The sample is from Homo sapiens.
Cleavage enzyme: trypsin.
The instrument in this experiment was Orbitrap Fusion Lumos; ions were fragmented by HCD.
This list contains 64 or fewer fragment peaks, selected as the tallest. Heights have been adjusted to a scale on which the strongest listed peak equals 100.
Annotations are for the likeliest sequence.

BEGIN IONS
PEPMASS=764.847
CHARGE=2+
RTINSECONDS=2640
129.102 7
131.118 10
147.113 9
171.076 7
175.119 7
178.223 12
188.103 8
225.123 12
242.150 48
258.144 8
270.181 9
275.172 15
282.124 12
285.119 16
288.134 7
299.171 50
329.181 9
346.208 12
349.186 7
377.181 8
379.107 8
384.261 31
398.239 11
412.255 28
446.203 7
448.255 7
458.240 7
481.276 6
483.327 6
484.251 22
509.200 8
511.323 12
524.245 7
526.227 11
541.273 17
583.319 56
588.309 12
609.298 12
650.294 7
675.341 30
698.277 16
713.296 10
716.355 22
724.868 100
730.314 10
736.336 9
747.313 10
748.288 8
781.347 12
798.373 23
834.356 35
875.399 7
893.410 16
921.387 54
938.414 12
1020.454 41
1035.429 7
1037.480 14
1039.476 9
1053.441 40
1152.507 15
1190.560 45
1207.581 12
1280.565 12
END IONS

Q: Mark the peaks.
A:
175.119 → y1 +R
588.309 → y6
675.341 → y7 +S
893.410 → y8 +W[Dioxidation]
1053.441 → y9 +C[Carbamidomethyl]
1152.507 → y10 +V
1280.565 → y12 +GA
377.181 → b4
875.399 → y8-H2O
1035.429 → y9-H2O
288.134 → b3-H2O
458.240 → b5-H2O
349.186 → a4

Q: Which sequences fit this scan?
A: FTGAVC[Carbamidomethyl]W[Dioxidation]SGPASTR (0.90)

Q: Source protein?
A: Angiopoietin-related protein 6 (ANGPTL6, Q8NI99), residues 38 to 51.

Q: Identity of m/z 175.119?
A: Ion: y1. m/z: 175.119. Corresponds to the last residue (R), charge 1+.

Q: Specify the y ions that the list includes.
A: y1, y6, y7, y8, y9, y10 and y12.

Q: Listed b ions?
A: b4.